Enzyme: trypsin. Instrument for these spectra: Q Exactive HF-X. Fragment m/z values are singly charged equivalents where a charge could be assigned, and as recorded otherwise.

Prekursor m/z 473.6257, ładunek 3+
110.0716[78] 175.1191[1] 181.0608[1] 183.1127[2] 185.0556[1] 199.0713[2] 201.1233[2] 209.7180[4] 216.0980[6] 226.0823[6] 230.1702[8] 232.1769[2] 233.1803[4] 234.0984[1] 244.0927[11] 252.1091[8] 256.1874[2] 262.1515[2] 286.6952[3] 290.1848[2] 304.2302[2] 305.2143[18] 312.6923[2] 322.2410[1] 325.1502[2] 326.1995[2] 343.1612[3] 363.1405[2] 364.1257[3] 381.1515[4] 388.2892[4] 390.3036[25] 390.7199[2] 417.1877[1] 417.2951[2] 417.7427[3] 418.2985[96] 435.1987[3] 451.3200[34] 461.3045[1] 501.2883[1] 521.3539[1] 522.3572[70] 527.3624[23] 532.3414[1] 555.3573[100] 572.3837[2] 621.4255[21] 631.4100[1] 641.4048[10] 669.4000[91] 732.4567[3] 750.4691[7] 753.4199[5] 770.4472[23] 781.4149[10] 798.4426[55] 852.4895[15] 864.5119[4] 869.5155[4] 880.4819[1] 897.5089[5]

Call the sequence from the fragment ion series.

Neutral precursor mass: 1417.855 Da, from m/z 473.6257 at charge 3+.

y series, C-terminal end first, starting from the mass of water plus a proton (19.018):
y1 451.3200: +432.3022 = K(+304.21)
y2 522.3572: +71.0372 = A
y3 621.4255: +99.0683 = V
y4 750.4691: +129.0436 = E
y5 864.5119: +114.0428 = N
Step from the last y ion to MH+: 554.35 = perhaps H + L/I, after taking off the terminal +304.21 (order unknown)

b series from the N-terminal end, starting value H+ (1.007):
b1 418.2985: +417.2912 = L/I with the terminal +304.21
b2 555.3573: +137.0588 = H
b3 669.4000: +114.0427 = N
b4 798.4426: +129.0426 = E
b5 897.5089: +99.0663 = V
Gap from the last b ion to MH+ - H2O: 503.34 = perhaps A + K(+304.21) (order unknown)

Peptide match [TMTpro]-IHNEVAK[TMTpro]; calc. mass 1417.854 Da. Caveat: nothing in these steps tells L from I.

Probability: 99%
Peak annotations: 451.3200 = y1 | 522.3572 = y2 | 621.4255 = y3 | 750.4691 = y4 | 864.5119 = y5 | 501.2883 = y6++ | 418.2985 = b1 | 555.3573 = b2 | 669.4000 = b3 | 798.4426 = b4 | 897.5089 = b5 | 732.4567 = y4-H2O | 326.1995 = b3-H2O++ | 781.4149 = b4-NH3 | 390.7199 = b4-H2O++ | 880.4819 = b5-NH3 | 390.3036 = a1 | 527.3624 = a2 | 641.4048 = a3 | 770.4472 = a4 | 869.5155 = a5 | 216.0980 = int NE-CO | 226.0823 = int NE-H2O | 244.0927 = int NE | 252.1091 = int HN | 325.1502 = int NEV-H2O | 343.1612 = int NEV | 363.1405 = int HNE-H2O | 381.1515 = int HNE | 110.0716 = imm(H) | 305.2143 = tag ion